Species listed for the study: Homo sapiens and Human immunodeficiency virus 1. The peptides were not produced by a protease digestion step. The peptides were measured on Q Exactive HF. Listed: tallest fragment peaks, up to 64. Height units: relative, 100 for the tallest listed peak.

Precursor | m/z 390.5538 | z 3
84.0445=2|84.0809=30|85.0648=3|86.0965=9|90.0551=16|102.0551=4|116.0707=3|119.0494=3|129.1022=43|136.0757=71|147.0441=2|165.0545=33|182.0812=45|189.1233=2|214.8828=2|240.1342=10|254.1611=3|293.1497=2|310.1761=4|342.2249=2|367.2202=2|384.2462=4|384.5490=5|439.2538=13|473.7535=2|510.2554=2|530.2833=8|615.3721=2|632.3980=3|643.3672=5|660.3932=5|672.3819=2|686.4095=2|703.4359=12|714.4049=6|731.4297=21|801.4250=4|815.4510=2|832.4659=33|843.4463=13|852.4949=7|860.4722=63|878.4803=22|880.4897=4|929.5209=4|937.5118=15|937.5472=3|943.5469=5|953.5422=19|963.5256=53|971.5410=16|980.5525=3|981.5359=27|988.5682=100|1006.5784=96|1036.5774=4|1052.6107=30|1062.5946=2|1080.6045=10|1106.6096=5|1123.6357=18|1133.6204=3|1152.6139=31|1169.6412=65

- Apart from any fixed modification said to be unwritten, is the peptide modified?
  None.

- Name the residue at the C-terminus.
  Residue: tyrosine (Y).

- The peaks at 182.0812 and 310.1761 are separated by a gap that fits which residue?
  Here the gap is 128.0949, a match for lysine (K) with its residue mass of 128.0950.

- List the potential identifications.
  RARYLAEKY
Estimated confidence: 99%

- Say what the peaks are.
  84.0445 [imm. E-H2O]; 84.0809 [imm. K-NH3]; 86.0965 [imm. L/I]; 102.0551 [imm. E]; 136.0757 [imm. Y]; 182.0812 [y1]; 293.1497 [y2-NH3]; 310.1761 [y2]; 367.2202 [b3-NH3]; 384.2462 [b3]; 384.5490 [precursor-H2O³⁺]; 510.2554 [y4]; 530.2833 [b4-NH3]; 632.3980 [a5]; 643.3672 [b5-NH3]; 660.3932 [b5]; 703.4359 [a6]; 714.4049 [b6-NH3]; 731.4297 [b6]; 843.4463 [b7-NH3]; 860.4722 [b7]; 971.5410 [b8-NH3]; 988.5682 [b8]; 1169.6412 [precursor]

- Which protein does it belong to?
  Elongation factor 2 (EEF2, P13639, Homo sapiens), residues 631 to 639.

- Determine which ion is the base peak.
  Peak m/z 988.5682 -> b8: the first 8 residues (RARYLAEK), charge 1+.

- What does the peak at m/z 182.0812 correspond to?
  m/z: 182.0812 | Ion: y1 | Description: the last residue (Y), charge 1+

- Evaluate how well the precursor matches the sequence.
  The mass error is +3.7 ppm, as the calculated m/z is 390.5524.